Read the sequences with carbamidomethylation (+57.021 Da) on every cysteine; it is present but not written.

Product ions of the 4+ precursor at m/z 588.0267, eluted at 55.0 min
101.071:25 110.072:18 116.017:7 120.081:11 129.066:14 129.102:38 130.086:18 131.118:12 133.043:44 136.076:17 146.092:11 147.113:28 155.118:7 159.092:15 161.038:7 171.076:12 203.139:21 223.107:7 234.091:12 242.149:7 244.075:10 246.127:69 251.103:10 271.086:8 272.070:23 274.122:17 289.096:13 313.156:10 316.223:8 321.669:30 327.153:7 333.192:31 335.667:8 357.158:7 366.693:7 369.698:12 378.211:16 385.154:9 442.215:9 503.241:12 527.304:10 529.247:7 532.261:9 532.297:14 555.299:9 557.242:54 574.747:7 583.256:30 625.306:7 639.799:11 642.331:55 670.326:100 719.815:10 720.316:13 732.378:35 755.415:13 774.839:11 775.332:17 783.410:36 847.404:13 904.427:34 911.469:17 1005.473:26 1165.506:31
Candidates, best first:
1) DNRGNLLQCICTGN[+0.9840]GRGEWK: confident
Modifications: deamidation on N14; Backbone bonds with an ion: 12 of 19; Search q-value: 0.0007; Species: Equus caballus; Observed mass: 2348.078 Da; Residues whose order the peaks leave open: D1-N5, G15-E18
Assigned peaks:
- y1, 147.113
- y2, 333.192
- y6, 732.378
- y6^2, 366.693
- y7, 847.404
- y8, 904.427
- y9, 1005.473
- y9^2, 503.241
- y10, 1165.506
- y10^2, 583.256
- y11^2, 639.799
- y12^2, 719.815
- b5, 557.242
- b6, 670.326
- b6^2, 335.667
- b7, 783.410
- b8, 911.469
- y1-H2O, 129.102
- y1-NH3, 130.086
- y3-NH3^2, 223.107
- y10-NH3^2, 574.747
- y13-H2O^2, 774.839
- y13-NH3^2, 775.332
- b6-NH3^2, 327.153
- a5, 529.247
- a6, 642.331
- a7, 755.415
- int(LQ), 242.149
- int(CI-CO), 246.127
- int(CI), 274.122
- int(QC), 289.096
- int(NRGN), 442.215
- imm Q, 101.071
- imm C(cam), 133.043
- imm W, 159.092
- y12^2 13C, 720.316

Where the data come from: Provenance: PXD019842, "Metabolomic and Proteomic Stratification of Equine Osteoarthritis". The sample derives from Equus caballus. Peptides were produced with trypsin as the protease. The measurements were made on Q Exactive.